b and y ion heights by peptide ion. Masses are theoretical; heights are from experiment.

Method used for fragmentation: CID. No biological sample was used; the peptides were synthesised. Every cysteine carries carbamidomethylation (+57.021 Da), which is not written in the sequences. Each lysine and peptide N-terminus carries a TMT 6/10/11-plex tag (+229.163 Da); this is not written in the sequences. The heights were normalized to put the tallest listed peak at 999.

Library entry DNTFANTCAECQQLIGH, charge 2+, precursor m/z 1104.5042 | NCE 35
326.182	60	y3
345.197	90	b1
439.266	100	y4
459.240	80	b2
528.251	30	y9++
560.288	190	b3
567.325	80	y5
695.383	30	y6
707.356	529	b4
715.811	10	y12++
751.330	20	y13++
778.393	649	b5
855.414	230	y7
875.388	50	y15++
892.436	609	b6
932.409	120	y16++
984.457	140	y8
993.484	470	b7
1055.494	160	y9
1153.515	420	b8
1215.525	150	y10
1224.552	529	b9
1316.572	160	y11
1353.594	999	b10
1430.615	180	y12
1501.652	180	y13
1513.625	290	b11
1641.683	250	b12
1648.721	60	y14
1749.768	30	y15
1769.742	300	b13
1863.811	110	y16
1882.826	420	b14
1995.910	679	b15

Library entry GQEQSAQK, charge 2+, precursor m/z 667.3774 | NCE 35
287.192	210	b1
331.705	20	y4++
376.276	719	y1
415.250	370	b2
504.334	440	y2
544.293	999	b3
575.371	490	y3
662.403	410	y4
672.351	200	b4
759.383	390	b5
790.462	619	y5
830.421	300	b6
919.505	410	y6
958.479	709	b7
1047.563	200	y7

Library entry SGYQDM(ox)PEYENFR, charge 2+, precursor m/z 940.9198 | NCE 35
728.336	182	y5
780.373	999	b5
954.432	182	y7
1101.467	363	y8

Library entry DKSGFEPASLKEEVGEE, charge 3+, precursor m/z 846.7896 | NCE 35
345.197	60	b1
351.731	20	b2++
395.247	20	b3++
423.758	70	b4++
433.193	20	y4
497.292	120	b5++
524.772	20	y7++
562.235	470	y5
581.314	20	y8++
610.340	100	b7++
624.830	20	y9++
645.858	130	b8++
660.348	50	y10++
689.374	110	b9++
691.278	40	y6
702.455	330	b2
708.875	120	y11++
745.916	999	b10++
773.396	420	y12++
789.487	70	b3
875.441	20	y14++
918.957	20	y15++
924.545	110	b11++
989.067	60	b12++
993.577	90	b5
1048.536	90	y7
1053.588	130	b13++
1097.586	180	y16++
1103.122	30	b14++
1122.620	210	b6
1131.633	50	b15++
1161.620	50	y8
1196.154	10	b16++
1219.672	20	b7
1248.652	70	y9
1290.709	20	b8
1319.689	10	y10
1377.741	10	b9
1416.742	150	y11
1490.826	10	b10
1545.785	20	y12

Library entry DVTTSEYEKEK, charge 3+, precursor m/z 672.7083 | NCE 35
345.197	456	b1
376.276	412	y1
444.266	195	b2
496.313	152	y4++
505.318	326	y2
545.313	152	b3
642.366	174	y6++
646.361	195	b4
685.882	217	y7++
733.393	109	b5
736.406	391	y8++
756.403	369	b9++
786.930	782	y9++
820.925	738	b10++
836.464	999	y10++
862.436	543	b6
991.619	65	y4
1025.499	87	b7
1154.682	304	y5
1370.757	22	y7

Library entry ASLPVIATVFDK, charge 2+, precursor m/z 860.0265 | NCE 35
301.207	120	b1
376.276	460	y1
388.239	340	b2
455.266	30	y6++
491.303	80	y2
501.323	519	b3
598.376	40	b4
638.371	250	y3
697.445	230	b5
737.440	90	y4
810.529	240	b6
838.487	200	y5
881.566	140	b7
909.524	290	y6
982.613	80	b8
1022.608	160	y7
1081.682	60	b9
1121.677	40	y8
1218.729	999	y9
1228.750	40	b10
1331.814	70	y10
1343.777	370	b11
1418.846	110	y11

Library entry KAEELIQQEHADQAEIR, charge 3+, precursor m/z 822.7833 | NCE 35
288.203	220	y2
329.736	30	b2++
394.258	90	b3++
401.706	30	y7++
417.246	40	y3
458.779	360	b4++
488.283	70	y4
534.757	20	y9++
587.428	100	b1
598.786	190	y10++
616.341	500	y5
658.465	60	b2
662.816	60	y11++
699.922	230	b8++
731.368	320	y6
764.443	30	b9++
775.900	50	y13++
787.508	140	b3
802.405	559	y7
832.972	170	b10++
904.942	20	y15++
916.550	140	b4
926.004	490	b12++
939.464	450	y8
940.461	190	y16++
990.034	110	b13++
1025.552	170	b14++
1029.635	170	b5
1068.507	230	y9
1090.073	999	b15++
1142.719	240	b6
1146.615	220	b16++
1196.565	140	y10
1270.777	130	b7
1324.624	110	y11
1398.836	70	b8
1437.708	40	y12
1527.878	100	b9
1550.792	20	y13
1679.835	10	y14

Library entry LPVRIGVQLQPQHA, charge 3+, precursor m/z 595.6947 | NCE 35
227.114	70	y2
343.254	40	b1
452.225	60	y4
482.829	10	b7++
546.858	50	b8++
580.284	10	y5
603.400	50	b9++
667.430	779	b10++
715.956	40	b11++
721.915	50	y13++
779.985	999	b12++

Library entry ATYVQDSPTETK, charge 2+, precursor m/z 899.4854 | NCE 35
301.207	70	b1
376.276	120	y1
402.255	160	b2
477.323	210	y2
565.318	330	b3
606.366	70	y3
664.387	360	b4
707.414	60	y4
792.445	260	b5
804.466	400	y5
891.498	999	y6
907.472	879	b6
994.504	260	b7
1006.525	240	y7
1091.557	10	b8
1134.584	240	y8
1192.605	30	b9
1233.652	230	y9
1321.647	140	b10
1396.716	120	y10
1422.695	60	b11
1497.763	120	y11

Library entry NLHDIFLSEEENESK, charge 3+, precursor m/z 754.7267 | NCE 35
355.195	160	b4++
376.276	170	y1
411.737	200	b5++
457.297	20	b2
463.308	539	y2
485.271	380	b6++
541.813	290	b7++
585.329	120	b8++
590.780	10	y8++
592.350	180	y3
594.356	40	b3
647.322	10	y9++
649.851	220	b9++
706.393	310	y4
709.383	60	b4
714.372	579	b10++
720.856	20	y10++
777.398	10	y11++
778.893	500	b11++
822.467	170	b5
835.436	400	y5
900.436	999	b13++
943.952	320	b14++
964.478	130	y6
969.536	90	b6
1082.620	100	b7
1093.521	60	y7
1169.652	20	b8
1180.553	100	y8
1293.637	10	y9
1298.694	20	b9
1427.737	10	b10

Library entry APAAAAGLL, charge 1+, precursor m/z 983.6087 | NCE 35
301.207	50	b1
398.260	10	b2
444.282	50	y5
469.297	70	b3
540.334	190	b4
611.371	260	b5
682.409	320	b6
683.409	260	y8
739.430	350	b7
852.514	999	b8

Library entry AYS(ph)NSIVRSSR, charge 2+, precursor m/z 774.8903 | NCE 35
301.207	30	b1
349.183	30	y3
464.271	30	b2
505.284	20	y4
600.802	10	b8++
604.353	30	y5
631.269	20	b3
644.318	10	b9++
687.834	40	b10++
717.437	999	y6
745.312	250	b4
804.469	60	y7
918.512	50	y8
1044.496	20	b7
1085.510	20	y9
1200.598	20	b8
1248.573	20	y10
1374.662	20	b10

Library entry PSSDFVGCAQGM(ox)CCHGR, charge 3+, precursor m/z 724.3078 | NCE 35
232.140	125	y2
369.199	187	y3
418.652	62	y6++
447.162	187	y7++
529.230	312	y4
546.710	125	y9++
616.314	624	b4
626.726	125	y10++
655.236	437	y11++
689.261	562	y5
704.771	312	y12++
763.382	999	b5
778.305	312	y13++
836.296	125	y6
862.451	937	b6
893.318	749	y7
919.472	500	b7
970.391	312	b15++
998.902	250	b16++
1021.376	312	y8
1079.503	250	b8
1092.413	187	y9
1150.540	250	b9
1278.599	125	b10
1309.465	125	y11